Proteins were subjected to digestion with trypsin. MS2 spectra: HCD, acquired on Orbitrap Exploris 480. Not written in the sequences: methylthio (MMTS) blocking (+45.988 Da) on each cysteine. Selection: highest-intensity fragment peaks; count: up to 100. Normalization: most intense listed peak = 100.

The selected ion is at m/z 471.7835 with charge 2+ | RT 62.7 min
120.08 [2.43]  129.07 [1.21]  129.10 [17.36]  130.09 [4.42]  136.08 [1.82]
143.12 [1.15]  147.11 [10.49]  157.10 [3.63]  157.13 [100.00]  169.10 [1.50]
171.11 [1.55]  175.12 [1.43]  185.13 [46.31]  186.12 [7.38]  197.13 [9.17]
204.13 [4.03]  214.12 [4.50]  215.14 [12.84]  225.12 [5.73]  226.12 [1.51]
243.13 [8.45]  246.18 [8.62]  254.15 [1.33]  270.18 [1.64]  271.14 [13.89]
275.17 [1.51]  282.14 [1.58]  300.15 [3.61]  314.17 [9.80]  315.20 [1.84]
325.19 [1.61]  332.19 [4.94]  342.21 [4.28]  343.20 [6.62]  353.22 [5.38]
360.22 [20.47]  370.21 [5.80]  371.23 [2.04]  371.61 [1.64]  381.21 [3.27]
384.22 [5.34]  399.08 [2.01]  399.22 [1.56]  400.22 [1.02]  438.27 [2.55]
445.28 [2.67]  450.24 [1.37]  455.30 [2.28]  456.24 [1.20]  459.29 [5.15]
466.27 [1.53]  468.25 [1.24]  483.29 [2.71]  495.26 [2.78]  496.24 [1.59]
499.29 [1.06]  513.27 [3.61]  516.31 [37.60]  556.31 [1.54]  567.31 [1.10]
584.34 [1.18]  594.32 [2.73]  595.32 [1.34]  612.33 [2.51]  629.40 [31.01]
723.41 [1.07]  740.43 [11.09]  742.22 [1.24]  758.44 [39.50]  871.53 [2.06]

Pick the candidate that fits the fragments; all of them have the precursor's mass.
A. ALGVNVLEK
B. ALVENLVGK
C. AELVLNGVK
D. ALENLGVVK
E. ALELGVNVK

E
The matched b and y ions number 4 for A, 5 for B, 6 for C, 8 for D and 11 for E.

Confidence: confident
Fragment ions: 147.11 [y1+], 246.18 [y2+], 360.22 [y3+], 459.29 [y4+], 516.31 [y5+], 629.40 [y6+], 315.20 [y6++], 758.44 [y7+], 871.53 [y8+], 185.13 [b2+], 314.17 [b3+], 129.10 [y1-H2O+], 130.09 [y1-NH3+], 342.21 [y3-H2O+], 343.20 [y3-NH3+], 499.29 [y5-NH3+], 740.43 [y7-H2O+], 466.27 [b5-H2O+], 157.13 [a2+], 143.12 [internal LG-CO], 157.10 [internal GV], 171.11 [internal LG], 186.12 [internal VN-CO], 214.12 [internal VN], 215.14 [internal LE-CO], 225.12 [internal LE-H2O], 243.13 [internal LE], 270.18 [internal LGV], 271.14 [internal GVN], 282.14 [internal ELG-H2O], 300.15 [internal ELG], 370.21 [internal GVNV], 384.22 [internal LGVN], 399.22 [internal ELGV]